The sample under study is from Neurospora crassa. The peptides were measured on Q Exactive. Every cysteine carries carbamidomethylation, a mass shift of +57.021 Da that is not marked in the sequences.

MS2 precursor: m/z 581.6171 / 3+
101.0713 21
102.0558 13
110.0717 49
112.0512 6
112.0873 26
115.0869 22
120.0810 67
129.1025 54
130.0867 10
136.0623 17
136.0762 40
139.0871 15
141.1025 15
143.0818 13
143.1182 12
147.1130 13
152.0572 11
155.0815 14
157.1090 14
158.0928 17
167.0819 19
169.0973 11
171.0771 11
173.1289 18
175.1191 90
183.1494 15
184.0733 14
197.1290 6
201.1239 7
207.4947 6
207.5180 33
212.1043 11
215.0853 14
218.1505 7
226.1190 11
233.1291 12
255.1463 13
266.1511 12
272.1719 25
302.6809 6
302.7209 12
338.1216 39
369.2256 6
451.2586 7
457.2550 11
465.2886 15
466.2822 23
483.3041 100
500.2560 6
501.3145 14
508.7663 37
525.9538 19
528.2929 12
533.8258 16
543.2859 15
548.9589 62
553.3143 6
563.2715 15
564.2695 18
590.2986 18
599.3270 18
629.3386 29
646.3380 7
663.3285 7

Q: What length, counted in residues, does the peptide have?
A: Residue count: 14.

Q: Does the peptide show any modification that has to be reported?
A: Yes; phosphorylation on S1.

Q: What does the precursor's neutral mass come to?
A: 1741.829 Da = 3 × (m/z − 1.00728).

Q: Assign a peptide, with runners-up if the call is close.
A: S[+79.9663]PPRRPIDDYPPPR, 99%

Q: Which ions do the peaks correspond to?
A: 112.09 -> R-NH3 immonium, 136.08 -> Y immonium, 157.11 -> y1-H2O, 158.09 -> y1-NH3, 167.08 -> b2-H3PO4, 175.12 -> y1, 255.15 -> y2-NH3, 272.17 -> y2, 369.23 -> y3, 451.26 -> b8-H3PO4++, 466.28 -> y4, 508.77 -> b9-H3PO4++, 525.95 -> y13+++, 548.96 -> precursor-H3PO4+++, 590.30 -> b10-H3PO4++, 629.34 -> y5